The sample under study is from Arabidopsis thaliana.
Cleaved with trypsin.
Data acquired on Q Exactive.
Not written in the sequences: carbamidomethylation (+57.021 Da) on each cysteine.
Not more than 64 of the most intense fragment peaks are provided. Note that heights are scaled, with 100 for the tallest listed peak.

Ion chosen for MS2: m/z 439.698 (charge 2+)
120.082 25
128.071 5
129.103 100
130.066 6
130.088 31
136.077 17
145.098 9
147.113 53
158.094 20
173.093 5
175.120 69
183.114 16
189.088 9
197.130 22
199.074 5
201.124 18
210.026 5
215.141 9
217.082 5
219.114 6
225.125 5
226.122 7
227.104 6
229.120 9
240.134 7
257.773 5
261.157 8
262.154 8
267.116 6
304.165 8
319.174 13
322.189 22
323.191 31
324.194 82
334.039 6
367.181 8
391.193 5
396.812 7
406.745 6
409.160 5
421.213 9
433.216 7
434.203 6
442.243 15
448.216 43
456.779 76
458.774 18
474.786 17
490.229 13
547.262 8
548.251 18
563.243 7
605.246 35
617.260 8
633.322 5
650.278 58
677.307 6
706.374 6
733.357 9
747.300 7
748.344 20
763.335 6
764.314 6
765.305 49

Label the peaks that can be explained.
mz,ion
175.120,y1 +R
304.165,y2 +E
391.193,y3 +S
448.216,y4 +G
563.243,y5 +D
650.278,y6 +S
765.305,y7 +D
229.120,b2 +ID
158.094,y1-17
747.300,y7-18
201.124,a2

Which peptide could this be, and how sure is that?
IDSDGSER
Conf.: very high, 99%

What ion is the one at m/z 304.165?
The peak at m/z 304.165 is the ion y2, which here means the last 2 residues (ER), charge 1+.